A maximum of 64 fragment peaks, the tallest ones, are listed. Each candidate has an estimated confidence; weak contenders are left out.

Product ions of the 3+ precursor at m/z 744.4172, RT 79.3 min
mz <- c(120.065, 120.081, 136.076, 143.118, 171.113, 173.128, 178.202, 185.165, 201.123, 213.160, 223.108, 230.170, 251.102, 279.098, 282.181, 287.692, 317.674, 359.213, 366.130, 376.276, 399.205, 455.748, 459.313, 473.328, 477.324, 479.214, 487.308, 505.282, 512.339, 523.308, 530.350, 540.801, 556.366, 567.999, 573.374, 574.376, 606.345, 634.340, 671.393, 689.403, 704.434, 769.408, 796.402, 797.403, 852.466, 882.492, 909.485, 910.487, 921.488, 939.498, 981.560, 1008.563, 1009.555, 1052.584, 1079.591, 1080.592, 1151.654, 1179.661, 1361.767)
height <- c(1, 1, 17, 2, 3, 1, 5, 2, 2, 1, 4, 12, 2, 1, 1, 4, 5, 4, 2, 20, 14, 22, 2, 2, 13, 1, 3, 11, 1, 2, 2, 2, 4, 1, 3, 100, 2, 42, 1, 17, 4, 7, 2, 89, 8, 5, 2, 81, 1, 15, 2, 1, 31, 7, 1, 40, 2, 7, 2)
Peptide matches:
* (tmt)-EFQYLVAVLSYDPTK(tmt), 99%
Intensity explained: 87% | Bond coverage: 13 of 14 | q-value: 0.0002 | From protein: Thiopurine S-methyltransferase (Tpmt, O55060) | Residues: 172-186 | Taxon: Mus musculus | Residues whose order the peaks leave open: F2-Q3
Peak annotations: 120.081 -> immonium F; 136.076 -> immonium Y; 143.118 -> internal VA-CO; 171.113 -> internal VA; 173.128 -> internal LS-CO; 185.165 -> internal LV-CO; 201.123 -> internal LS; 213.160 -> internal LV; 223.108 -> internal SY-CO; 230.170 -> tag ion; 251.102 -> internal SY; 279.098 -> internal YD; 287.692 -> y3^2; 359.213 -> b1; 366.130 -> internal SYD; 376.276 -> y1; 459.313 -> y2-H2O; 477.324 -> y2; 479.214 -> internal LSYD; 556.366 -> y3-H2O; 574.376 -> y3; 606.345 -> a3; 634.340 -> b3; 671.393 -> y4-H2O; 689.403 -> y4; 769.408 -> a4; 797.403 -> b4; 852.466 -> y5; 882.492 -> a5; 910.487 -> b5; 921.488 -> y6-H2O; 939.498 -> y6; 981.560 -> a6; 1009.555 -> b6; 1052.584 -> y7; 1080.592 -> b7; 1151.654 -> y8; 1179.661 -> b8; 1361.767 -> b10-H2O

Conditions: Sampled organism(s): Mus musculus. The protease here was trypsin. Instrument and fragmentation method: Orbitrap Fusion Lumos, HCD.